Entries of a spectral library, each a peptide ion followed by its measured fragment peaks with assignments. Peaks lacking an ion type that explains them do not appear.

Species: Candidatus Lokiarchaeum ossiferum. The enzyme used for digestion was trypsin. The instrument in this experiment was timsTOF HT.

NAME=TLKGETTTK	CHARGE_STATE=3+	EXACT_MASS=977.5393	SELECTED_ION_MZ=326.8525
[230.145,7] (y(2)-H2O)
[248.159,15] (y(2))
[297.154,3] (internal KGE-H2O)
[315.166,5] (internal KGE)
[331.196,5] (y(3)-H2O)
[349.207,32] (y(3))
[374.198,9] (y(7)-NH3++)
[382.243,7] (b(4)-H2O)
[382.709,13] (y(7)++)
[400.255,15] (b(4))
[416.214,5] (internal KGET)
[450.254,20] (y(4))
[529.298,7] (b(5))
[561.290,9] (y(5)-H2O)
[579.295,14] (y(5))
[612.340,4] (b(6)-H2O)
[618.308,25] (y(6)-H2O)
[636.321,100] (y(6))
[746.407,13] (y(7)-H2O)
[764.414,30] (y(7))
Chance of being right: 99%

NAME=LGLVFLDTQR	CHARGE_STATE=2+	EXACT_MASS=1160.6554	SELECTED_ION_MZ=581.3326
[284.197,10] (b(3))
[355.268,6] (a(4))
[383.262,2] (b(4))
[387.197,3] (y(3)-NH3)
[404.222,14] (y(3))
[417.251,3] (internal GLVF)
[502.338,4] (a(5))
[519.256,15] (y(4))
[530.334,2] (b(5))
[572.327,3] (precursor-H2O++)
[632.337,32] (y(5))
[762.370,2] (y(6)-NH3)
[779.405,100] (y(6))
[878.470,41] (y(7))
[991.559,6] (y(8))
[1048.576,20] (y(9))
Chance of being right: 99%

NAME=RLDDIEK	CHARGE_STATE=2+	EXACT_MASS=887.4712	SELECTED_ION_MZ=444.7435
[258.143,7] (y(2)-H2O)
[270.191,1] (b(2))
[276.156,4] (y(2))
[344.142,1] (internal LDD)
[385.218,14] (b(3))
[389.240,4] (y(3))
[435.737,4] (precursor-H2O++)
[483.220,7] (b(4)-NH3)
[500.246,100] (b(4))
[504.261,2] (y(4))
[585.333,5] (a(5))
[595.314,2] (b(5)-H2O)
[613.329,38] (b(5))
[714.378,27] (y(6)-H2O)
[724.366,2] (b(6)-H2O)
[725.344,2] (b(6)-NH3)
[742.372,44] (b(6))
Chance of being right: 98%